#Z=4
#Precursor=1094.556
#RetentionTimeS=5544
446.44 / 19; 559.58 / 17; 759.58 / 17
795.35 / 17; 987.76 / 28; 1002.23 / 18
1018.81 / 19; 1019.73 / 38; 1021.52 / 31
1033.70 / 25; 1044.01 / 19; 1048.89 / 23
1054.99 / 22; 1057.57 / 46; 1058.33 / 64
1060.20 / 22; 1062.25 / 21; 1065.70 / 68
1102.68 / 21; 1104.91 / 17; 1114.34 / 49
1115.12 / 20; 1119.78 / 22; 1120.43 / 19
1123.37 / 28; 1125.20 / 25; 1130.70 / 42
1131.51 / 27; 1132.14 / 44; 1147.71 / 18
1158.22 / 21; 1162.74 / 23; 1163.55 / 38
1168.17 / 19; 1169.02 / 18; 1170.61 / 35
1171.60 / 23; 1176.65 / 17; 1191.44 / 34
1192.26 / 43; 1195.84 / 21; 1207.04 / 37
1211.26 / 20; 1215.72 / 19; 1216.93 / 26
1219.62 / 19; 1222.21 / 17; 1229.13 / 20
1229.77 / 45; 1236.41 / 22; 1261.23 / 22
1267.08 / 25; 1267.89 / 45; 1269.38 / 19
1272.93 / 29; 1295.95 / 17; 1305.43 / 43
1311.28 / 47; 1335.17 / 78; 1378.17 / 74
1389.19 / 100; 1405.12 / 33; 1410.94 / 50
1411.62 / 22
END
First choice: VLYDAEISQIHQSVTDTNVILSM[+15.9949]DNSRNLDLDSIIAEVK [90%]
Elemental formula: C187H308N50O68S
Calculated mass: 4374.1901 Da
Explained intensity: 21%
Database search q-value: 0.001
Protein's organism: Homo sapiens
Stretches of unproven order: V1-D4, A5-I7, S8-Q9, I10-V19, S22-N28, S33-I34, A36-K39
What each peak is: y(4) 446.44, y(5) 559.58, y(7) 759.58, y(9) 987.76, y(10) 1102.68, y(11) 1215.72, y(18)++ 1018.81, y(32)+++ 1191.44, y(35)+++ 1295.95, b(9) 1019.73, b(19)++ 1057.57, b(20)++ 1114.34, b(21)++ 1170.61, b(30)+++ 1130.70, b(31)+++ 1168.17

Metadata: Sample: Homo sapiens. Conditions of this sample: strain: 38HK (HPV38 E6/E7-transformed keratinocytes); material: nuclear protein extract; extract: tandem affinity purification (IgG then calmodulin). Enzymatic digestion was performed using trypsin. Run on LTQ Orbitrap Elite, fragmented with CID. Expect fragment mass errors of up to 0.5 m/z.